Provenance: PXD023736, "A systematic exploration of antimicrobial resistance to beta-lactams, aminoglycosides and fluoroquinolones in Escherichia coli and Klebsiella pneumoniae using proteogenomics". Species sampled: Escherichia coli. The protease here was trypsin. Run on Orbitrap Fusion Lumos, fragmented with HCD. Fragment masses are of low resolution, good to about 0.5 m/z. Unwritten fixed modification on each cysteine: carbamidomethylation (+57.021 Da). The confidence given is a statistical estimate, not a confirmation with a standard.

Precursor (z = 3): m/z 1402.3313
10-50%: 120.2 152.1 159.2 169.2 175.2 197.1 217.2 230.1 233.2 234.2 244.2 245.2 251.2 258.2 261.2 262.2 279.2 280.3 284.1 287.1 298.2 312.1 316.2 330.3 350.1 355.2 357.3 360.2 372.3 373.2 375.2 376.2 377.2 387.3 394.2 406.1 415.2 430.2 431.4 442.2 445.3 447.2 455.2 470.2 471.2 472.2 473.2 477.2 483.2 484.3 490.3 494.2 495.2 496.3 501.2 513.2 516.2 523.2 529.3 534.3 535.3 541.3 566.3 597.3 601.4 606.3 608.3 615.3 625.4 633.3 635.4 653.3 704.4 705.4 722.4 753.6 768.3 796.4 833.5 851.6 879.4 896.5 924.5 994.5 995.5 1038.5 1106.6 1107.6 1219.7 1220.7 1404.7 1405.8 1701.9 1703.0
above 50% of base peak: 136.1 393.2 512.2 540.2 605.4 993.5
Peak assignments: {"y1": 175.2, "y3": 360.2, "y4": 447.2, "y5": 534.3, "y6": 605.4, "y7": 704.4, "y8": 833.5, "y9": 993.5, "y10": 1106.6, "y11": 1219.7, "y13": 1404.7, "y14^2": 753.6, "y16": 1701.9, "y16^2": 851.6, "b2": 279.2, "b3": 393.2, "b4": 540.2, "b5": 653.3, "b8": 896.5, "b2-H2O": 261.2, "b4-NH3": 523.2, "b8-NH3": 879.4, "a2": 251.2, "a5": 625.4, "Imm-F": 120.2, "Imm-Y": 136.1, "Imm-W": 159.2, "b3 isotope": 394.2, "y5 isotope": 535.3, "y6 isotope": 606.3, "y7 isotope": 705.4, "y9 isotope": 994.5, "y10 isotope": 1107.6, "y11 isotope": 1220.7, "y13 isotope": 1405.8, "y16 isotope": 1703.0}
Proposed peptides: {"YDNFIGGEWVAPADGEYYQNLTPVTGQLLCEVASSGKR": 0.99}
Modifications: only the fixed ones | Chemical formula: C187H278N48O61S | Calculated monoisotopic mass: 4203.9848 Da | Precursor error: -3.0 ppm | Share of listed intensity explained: 45% | Cleavages seen: 18 of 37 | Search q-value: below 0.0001 | Species: Escherichia coli